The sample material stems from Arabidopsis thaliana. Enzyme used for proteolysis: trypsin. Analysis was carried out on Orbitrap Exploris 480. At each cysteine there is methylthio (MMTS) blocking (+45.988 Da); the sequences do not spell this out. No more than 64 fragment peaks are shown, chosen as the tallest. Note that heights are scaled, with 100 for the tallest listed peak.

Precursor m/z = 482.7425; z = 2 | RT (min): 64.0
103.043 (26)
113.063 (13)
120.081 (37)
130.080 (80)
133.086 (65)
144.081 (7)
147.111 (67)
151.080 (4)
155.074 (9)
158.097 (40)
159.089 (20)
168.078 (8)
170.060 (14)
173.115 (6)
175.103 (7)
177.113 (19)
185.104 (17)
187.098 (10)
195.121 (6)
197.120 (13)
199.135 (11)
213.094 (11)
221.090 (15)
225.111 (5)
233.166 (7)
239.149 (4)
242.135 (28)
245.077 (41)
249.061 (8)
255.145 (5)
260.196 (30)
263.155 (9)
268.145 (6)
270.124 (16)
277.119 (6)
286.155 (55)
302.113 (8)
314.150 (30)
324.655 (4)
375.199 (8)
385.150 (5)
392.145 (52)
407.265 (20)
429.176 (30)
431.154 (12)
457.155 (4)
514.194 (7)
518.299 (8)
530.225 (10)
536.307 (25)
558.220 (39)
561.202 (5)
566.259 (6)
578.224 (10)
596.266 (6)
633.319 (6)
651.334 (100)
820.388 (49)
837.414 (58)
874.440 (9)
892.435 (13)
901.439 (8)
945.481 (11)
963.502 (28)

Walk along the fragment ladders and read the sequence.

The precursor's neutral mass is 963.470 Da, given m/z 482.7425 and charge 2+.

y ions read from the C-terminal end; the starting point is water plus a proton (19.018):
y1 147.111: +128.093 = K
y2 260.196: +113.085 = L/I
y3 407.265: +147.069 = F
y4 536.307: +129.042 = E
y5 651.334: +115.027 = D
y6 837.414: +186.080 = W
From the final y ion to the whole peptide (MH+): 127.06 = T with the terminal +26.02

b series, N-terminal end first, starting from the mass of a proton (1.007):
b? 314.150: +313.143 = a gap that this step does not resolve
b? 429.176: +115.026 = D
b? 558.220: +129.044 = E
From the last b ion up to MH+ less water: 388.25 = a gap that this step does not resolve

Answer: the peptide is [+26.0157]-TWDEFIK, with calculated mass 963.470 Da. Note that the steps do not separate L from I.

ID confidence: 90%
Peaks accounted for: 651.334 is y5, 147.111 is y1, 837.414 is y6, 286.155 is a2, 392.145 is int. DEF, 820.388 is y6-NH3, 245.077 is int. DE, 558.220 is b4, 120.081 is Imm-F, 429.176 is b3, 260.196 is y2, 314.150 is b2, 536.307 is y4, 159.089 is Imm-W, 407.265 is y3, 431.154 is int. WDE, 530.225 is a4, 578.224 is int. WDEF, 302.113 is int. WD, 518.299 is y4-H2O, 277.119 is int. EF, 633.319 is y5-H2O